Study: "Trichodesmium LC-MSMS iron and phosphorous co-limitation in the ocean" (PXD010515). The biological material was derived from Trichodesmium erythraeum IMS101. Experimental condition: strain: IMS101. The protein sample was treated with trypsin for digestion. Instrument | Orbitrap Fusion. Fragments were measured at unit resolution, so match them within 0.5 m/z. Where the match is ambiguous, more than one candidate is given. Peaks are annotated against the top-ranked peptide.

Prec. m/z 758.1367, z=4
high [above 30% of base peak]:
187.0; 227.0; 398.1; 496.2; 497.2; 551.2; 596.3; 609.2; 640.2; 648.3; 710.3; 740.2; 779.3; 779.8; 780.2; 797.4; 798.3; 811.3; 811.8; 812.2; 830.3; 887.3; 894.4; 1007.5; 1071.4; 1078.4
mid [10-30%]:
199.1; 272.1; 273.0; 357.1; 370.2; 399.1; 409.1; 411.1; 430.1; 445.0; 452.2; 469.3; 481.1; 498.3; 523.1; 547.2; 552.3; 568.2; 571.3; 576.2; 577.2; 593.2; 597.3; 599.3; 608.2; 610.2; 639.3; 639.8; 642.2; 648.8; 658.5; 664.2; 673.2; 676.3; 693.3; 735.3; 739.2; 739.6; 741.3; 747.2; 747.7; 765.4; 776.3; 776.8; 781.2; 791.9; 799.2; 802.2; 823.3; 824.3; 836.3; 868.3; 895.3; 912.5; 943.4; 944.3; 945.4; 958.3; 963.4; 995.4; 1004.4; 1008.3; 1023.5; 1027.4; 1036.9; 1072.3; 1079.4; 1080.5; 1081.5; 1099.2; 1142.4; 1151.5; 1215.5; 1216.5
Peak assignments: 409.1 y3+, 496.2 y4+, 609.2 y5+, 887.3 y7+, 958.3 y8+, 1071.4 y9+, 1142.4 y10+, 640.2 y11++, 1004.4 y19++, 398.1 b4+, 497.2 b5+, 596.3 b6+, 710.3 b7+, 797.4 b8+, 894.4 b9+, 1023.5 b10+, 648.3 b13++, 1036.9 b21++, 693.3 b7-NH3+, 779.3 b8-H2O+, 568.2 a6+, 740.2 b15++ or y13++, 776.3 y14++ or b16++, 811.3 y15++ or b17++, 498.3 b5+ iso1, 597.3 b6+ iso1, 798.3 b8+ iso1, 895.3 b9+ iso1, 1072.3 y9+ iso1
Best hit: KGIVVVNSPEGNTIAAAEHALAMM[Oxidation]LSM[Oxidation]SR
Confidence in the match: 60%
Could also be: KGIVVVNSPEGNTIAAAEHALAM[Oxidation]MLSM[Oxidation]SR (35%)
Same sequence; the site is what is uncertain.
Protein's organism: Trichodesmium erythraeum